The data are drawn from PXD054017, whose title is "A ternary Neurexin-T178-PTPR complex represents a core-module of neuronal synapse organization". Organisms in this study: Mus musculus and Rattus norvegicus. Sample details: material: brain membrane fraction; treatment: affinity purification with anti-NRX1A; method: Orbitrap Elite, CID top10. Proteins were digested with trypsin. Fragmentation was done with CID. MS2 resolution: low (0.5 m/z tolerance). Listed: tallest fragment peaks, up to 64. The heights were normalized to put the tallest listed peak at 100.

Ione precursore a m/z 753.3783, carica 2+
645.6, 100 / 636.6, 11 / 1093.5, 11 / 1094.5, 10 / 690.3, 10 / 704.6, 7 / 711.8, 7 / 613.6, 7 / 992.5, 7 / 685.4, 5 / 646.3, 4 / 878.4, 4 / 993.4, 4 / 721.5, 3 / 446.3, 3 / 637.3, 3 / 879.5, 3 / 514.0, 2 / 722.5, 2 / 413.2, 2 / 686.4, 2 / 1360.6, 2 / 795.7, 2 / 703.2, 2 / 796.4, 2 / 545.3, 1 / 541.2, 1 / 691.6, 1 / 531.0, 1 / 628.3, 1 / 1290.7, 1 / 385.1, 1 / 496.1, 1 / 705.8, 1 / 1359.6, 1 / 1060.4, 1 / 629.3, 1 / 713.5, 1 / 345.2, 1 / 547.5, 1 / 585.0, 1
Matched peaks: y3 345.2; b4 413.2; y4 446.3; y5 545.3; y12-H2O^2 636.6; y12^2 645.6; b8-H2O 796.4; y8 878.4; y8 13C 879.5; y9 992.5; y9 13C 993.4; y10 1093.5
Proposed sequence: TDPVTNEGM[+15.9949]VTVVK
Conf.: 0.99
Chemical formula: C63H108N16O24S; Calculated monoisotopic mass: 1504.7443 Da; Mass error: -1.5 ppm; Share of listed intensity explained: 63%; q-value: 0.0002; Residues the ladder does not order: T1-D2, P3-V4, E7-M9, V12-K14